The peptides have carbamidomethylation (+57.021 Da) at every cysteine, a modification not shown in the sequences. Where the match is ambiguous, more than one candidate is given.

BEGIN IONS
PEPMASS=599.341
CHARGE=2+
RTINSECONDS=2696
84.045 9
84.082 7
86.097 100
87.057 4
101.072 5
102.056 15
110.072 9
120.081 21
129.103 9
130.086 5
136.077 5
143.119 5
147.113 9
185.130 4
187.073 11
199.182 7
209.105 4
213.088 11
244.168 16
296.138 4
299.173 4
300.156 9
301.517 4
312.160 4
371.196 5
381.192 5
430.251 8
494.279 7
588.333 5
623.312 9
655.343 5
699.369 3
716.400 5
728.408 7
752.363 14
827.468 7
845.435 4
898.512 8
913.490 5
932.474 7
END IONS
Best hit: GEIAVNALWPK
Certainty: 0.99
Not ruled out: none
Formula: C56H88N14O15 | Matched intensity: 63% | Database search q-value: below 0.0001 | Protein: Hydroxysteroid dehydrogenase-like protein 2 (HSDL2, Q6YN16)
Annotation:
y1: 147.113
y2: 244.168
y3: 430.251
y6: 728.408
y7: 827.468
y8: 898.512
b2: 187.073
b3: 300.156
b4: 371.196
b7: 655.343
y1-18: 129.103
y1-17: 130.086
y5-17^2: 299.173
int IA: 185.130
immonium E-18: 84.045
immonium K-17: 84.082
immonium L/I: 86.097
immonium N: 87.057
immonium E: 102.056
Probably mixed in: HATALEELSEQLEQAK (3+), giving b2 209.105, b4 381.192, y5 588.333, b6 623.312, y6 716.400, b7 752.363, y7 845.435, y8 932.474

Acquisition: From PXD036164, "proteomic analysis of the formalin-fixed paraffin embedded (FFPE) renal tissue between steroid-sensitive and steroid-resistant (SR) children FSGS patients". The sample originates from Homo sapiens. Conditions of this sample: material: kidney biopsy, formalin-fixed paraffin-embedded; clinical group: focal segmental glomerulosclerosis (children). Digestion enzyme: trypsin. Run on Q Exactive HF, fragmented with HCD.